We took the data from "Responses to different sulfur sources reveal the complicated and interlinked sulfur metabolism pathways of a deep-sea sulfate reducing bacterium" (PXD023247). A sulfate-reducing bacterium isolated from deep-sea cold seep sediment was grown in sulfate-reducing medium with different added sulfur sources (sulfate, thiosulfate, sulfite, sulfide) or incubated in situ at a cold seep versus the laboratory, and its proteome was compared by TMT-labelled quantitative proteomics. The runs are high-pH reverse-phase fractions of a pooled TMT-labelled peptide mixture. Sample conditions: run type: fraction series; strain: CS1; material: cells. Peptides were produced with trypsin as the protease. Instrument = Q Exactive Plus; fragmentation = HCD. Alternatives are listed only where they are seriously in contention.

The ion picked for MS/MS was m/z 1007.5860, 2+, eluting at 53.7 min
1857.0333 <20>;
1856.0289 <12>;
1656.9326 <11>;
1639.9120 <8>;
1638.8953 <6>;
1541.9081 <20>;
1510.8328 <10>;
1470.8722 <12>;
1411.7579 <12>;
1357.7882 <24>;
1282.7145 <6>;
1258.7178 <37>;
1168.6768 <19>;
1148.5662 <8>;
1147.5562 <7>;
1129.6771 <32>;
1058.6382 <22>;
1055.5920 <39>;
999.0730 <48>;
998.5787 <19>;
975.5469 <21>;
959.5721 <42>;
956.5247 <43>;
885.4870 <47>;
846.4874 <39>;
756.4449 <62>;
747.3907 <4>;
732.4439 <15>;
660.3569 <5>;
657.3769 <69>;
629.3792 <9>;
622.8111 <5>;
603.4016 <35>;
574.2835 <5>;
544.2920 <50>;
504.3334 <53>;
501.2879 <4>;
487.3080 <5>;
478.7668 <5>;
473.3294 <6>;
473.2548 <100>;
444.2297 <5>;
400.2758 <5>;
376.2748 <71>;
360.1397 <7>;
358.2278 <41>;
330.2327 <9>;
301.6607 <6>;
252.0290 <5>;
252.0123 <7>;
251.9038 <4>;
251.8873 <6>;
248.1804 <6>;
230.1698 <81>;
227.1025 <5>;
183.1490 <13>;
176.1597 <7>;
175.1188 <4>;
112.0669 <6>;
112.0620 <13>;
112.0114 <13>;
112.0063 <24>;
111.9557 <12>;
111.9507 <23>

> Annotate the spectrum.
376.2748 y1 +K(tmt) | 504.3334 y2 +Q | 603.4016 y3 +V | 732.4439 y4 +E | 846.4874 y5 +N | 959.5721 y6 +I | 1058.6382 y7 +V | 1129.6771 y8 +A | 1258.7178 y9 +E | 1357.7882 y10 +V | 1470.8722 y11 +L | 1541.9081 y12 +A | 1656.9326 y13 +D | 358.2278 b1 +(tmt)-Q | 473.2548 b2 +D | 544.2920 b3 +A | 657.3769 b4 +L | 756.4449 b5 +V | 885.4870 b6 +E | 956.5247 b7 +A | 1055.5920 b8 +V | 1168.6768 b9 +I | 1282.7145 b10 +N | 1411.7579 b11 +E | 1510.8328 b12 +V | 1638.8953 b13 +Q | 487.3080 y2-NH3 | 1639.9120 y13-NH3 | 330.2327 a1 | 629.3792 a4 | 998.5787 prec-H2O++ | 999.0730 prec-NH3++ | 230.1698 cleaved tag

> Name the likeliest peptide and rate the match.
(tmt)-QDALVEAVINEVQK(tmt), probability 99%

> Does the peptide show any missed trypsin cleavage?
Count: 0.

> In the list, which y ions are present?
y1, y2, y3, y4, y5, y6, y7, y8, y9, y10, y11, y12 and y13.

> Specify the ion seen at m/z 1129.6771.
Assignment for m/z 1129.6771: y8, i.e. the last 8 residues (AVINEVQK), charge 1+.